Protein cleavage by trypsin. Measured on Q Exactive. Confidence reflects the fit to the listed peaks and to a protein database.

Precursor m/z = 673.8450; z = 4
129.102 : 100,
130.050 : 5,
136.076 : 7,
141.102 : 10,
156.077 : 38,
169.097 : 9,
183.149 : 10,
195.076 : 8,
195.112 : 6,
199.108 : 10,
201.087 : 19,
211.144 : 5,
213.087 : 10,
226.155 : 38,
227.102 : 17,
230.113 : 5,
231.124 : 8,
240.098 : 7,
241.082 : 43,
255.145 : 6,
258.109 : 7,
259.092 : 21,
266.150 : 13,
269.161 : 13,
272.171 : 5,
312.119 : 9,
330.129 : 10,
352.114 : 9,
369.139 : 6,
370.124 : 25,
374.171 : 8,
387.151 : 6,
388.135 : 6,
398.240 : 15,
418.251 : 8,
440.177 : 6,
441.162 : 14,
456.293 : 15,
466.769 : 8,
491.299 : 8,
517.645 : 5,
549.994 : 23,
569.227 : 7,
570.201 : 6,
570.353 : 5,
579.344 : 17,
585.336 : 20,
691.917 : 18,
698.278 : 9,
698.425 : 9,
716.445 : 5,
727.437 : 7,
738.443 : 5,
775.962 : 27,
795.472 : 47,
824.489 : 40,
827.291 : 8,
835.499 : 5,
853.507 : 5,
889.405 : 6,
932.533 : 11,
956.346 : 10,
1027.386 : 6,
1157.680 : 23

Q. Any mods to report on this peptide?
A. No modification to report.

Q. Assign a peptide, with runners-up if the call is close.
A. QEEAEEEEAPPAPKPKHPLEALPR
Probability correct: 99%
Alternatives: -

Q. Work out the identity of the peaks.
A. 141.102 is int. AP-CO, 169.097 is int. AP, 183.149 is int. PL-CO, 195.112 is int. PP, 201.087 is int. EA, 211.144 is int. PL, 226.155 is int. PK, 230.113 is a2, 240.098 is b2-H2O, 241.082 is b2-NH3, 255.145 is y2-NH3, 258.109 is b2, 259.092 is int. EE, 266.150 is int. APP, 272.171 is y2, 312.119 is int. EEA-H2O, 330.129 is int. EEA, 369.139 is b3-H2O, 370.124 is b3-NH3, 387.151 is b3, 388.135 is int. EEE, 398.240 is y7(2+), 440.177 is b4-H2O, 441.162 is b4-NH3, 456.293 is y4, 466.769 is y8(2+), 491.299 is int. PPAPK, 517.645 is y14(3+), 549.994 is y15(3+), 570.201 is b5-NH3, 579.344 is y10(2+), 585.336 is y5, 691.917 is y12(2+), 698.425 is y6, 727.437 is y13(2+), 775.962 is y14(2+), 795.472 is y7, 824.489 is y15(2+), 932.533 is y8, 956.346 is b8-H2O, 1027.386 is b9-H2O, 1157.680 is y10

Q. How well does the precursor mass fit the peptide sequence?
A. Expected m/z 673.8449; deviation +0.2 ppm.